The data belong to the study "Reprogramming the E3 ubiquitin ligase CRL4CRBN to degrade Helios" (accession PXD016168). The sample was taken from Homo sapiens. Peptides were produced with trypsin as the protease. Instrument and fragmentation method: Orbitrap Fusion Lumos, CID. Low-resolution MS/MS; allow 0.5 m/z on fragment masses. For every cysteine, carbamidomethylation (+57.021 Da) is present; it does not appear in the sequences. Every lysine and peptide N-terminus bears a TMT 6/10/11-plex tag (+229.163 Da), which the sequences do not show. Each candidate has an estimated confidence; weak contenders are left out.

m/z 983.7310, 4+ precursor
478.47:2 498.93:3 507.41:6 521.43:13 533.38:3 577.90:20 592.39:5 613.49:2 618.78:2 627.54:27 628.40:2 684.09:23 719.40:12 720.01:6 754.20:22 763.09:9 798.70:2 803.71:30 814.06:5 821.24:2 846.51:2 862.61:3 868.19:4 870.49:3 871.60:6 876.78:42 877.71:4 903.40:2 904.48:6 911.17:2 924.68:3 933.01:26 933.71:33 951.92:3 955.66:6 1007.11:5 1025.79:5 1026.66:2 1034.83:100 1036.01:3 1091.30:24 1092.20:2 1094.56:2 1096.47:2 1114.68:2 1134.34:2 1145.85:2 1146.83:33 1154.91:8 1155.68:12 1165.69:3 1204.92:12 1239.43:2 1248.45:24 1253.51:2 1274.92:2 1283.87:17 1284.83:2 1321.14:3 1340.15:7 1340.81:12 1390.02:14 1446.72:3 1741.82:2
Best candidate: TSDEQNHLVIASVQLPNDDAQFDASHYDSEK
Conf.: 99%
Molecular formula: C163[13C]8H261N43[15N]2O61
Precursor mass error: +0.9 ppm
Explained intensity: 67%
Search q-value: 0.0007
Protein match: Histone-binding protein RBBP4 (RBBP4, Q09028)
Residues: 72-102
Species: Homo sapiens
Precursor neutral mass: 3930.895 Da
Order taken from the database: T1-D3, E4-N6, V13-Q14, P16-D18, A20-D23, S25-H26, Y27-D28, S29-K31
Ion assignments: b7^2 = 521.43, b3 = 533.38, b8^2 = 577.90, y3 = 592.39, b9^2 = 627.54, b10^2 = 684.09, b11^2 = 719.40, b12^2 = 763.09, y19^3 or b13-18^2 = 803.71, y12^2 = 814.06, y5 = 870.49, y13^2 = 871.60, b14^2 = 876.78, b6 = 904.48, b15^2 = 933.01, y16^2 = 1034.83, y17^2 = 1091.30, y7 = 1094.56, y8 = 1165.69, y19^2 = 1204.92, y20^2 = 1248.45, y21^2 = 1283.87, y22^2 = 1340.15, y23^2 = 1390.02, y13 = 1741.82